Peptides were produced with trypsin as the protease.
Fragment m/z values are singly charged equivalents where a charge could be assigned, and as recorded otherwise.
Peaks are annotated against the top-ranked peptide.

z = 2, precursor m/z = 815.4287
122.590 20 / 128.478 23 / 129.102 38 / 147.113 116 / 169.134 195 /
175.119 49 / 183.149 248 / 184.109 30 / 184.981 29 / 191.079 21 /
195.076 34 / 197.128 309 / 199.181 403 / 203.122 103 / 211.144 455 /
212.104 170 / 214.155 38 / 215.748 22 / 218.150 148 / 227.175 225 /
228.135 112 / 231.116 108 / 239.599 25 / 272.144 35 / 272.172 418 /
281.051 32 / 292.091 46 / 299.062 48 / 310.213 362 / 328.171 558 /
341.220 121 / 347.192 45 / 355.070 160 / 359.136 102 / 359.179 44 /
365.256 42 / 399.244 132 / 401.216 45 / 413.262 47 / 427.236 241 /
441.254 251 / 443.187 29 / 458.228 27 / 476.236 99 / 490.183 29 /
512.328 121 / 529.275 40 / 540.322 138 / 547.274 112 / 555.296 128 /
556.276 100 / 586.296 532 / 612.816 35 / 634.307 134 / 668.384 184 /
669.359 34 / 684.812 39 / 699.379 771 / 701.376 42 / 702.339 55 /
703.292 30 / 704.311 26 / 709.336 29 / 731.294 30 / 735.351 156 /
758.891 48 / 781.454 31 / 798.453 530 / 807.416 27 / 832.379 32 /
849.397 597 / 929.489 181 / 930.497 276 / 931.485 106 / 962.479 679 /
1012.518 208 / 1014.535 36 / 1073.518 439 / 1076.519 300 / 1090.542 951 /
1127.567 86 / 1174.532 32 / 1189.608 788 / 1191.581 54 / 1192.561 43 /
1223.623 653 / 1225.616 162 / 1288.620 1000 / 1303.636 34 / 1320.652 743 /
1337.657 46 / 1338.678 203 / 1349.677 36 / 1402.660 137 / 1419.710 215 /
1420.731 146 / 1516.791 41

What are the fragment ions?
{"129.10": "y1-H2O", "147.11": "y1", "169.13": "int PV-CO", "183.15": "a2", "197.13": "int PV", "203.12": "int VM-CO", "211.14": "b2", "218.15": "y2", "228.14": "int VQ", "231.12": "int VM", "310.21": "b3", "328.17": "int PVM", "341.22": "int VQI", "347.19": "y3", "359.18": "y7-H2O++", "413.26": "a4", "427.24": "int PVMV", "441.25": "b4", "458.23": "y4-H2O", "476.24": "y4", "512.33": "a5", "540.32": "b5", "547.27": "y5", "555.30": "int PVMVQ", "586.30": "y11-H2O++", "634.31": "y6", "668.38": "b6", "735.35": "y7", "758.89": "y14++", "832.38": "y8-NH3", "849.40": "y8", "962.48": "y9", "1073.52": "y10-NH3", "1090.54": "y10", "1189.61": "y11", "1303.64": "y12-NH3", "1320.65": "y12", "1419.71": "y13"}

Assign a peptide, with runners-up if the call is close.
{"LPVMVQINTSAEEAK": "high, 99%"}

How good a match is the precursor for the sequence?
The computed m/z is 815.4295; the error is therefore -0.9 ppm.

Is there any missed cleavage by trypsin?
None.

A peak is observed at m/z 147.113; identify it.
That's y1 at m/z 147.113, in other words the last residue (K), charge 1+.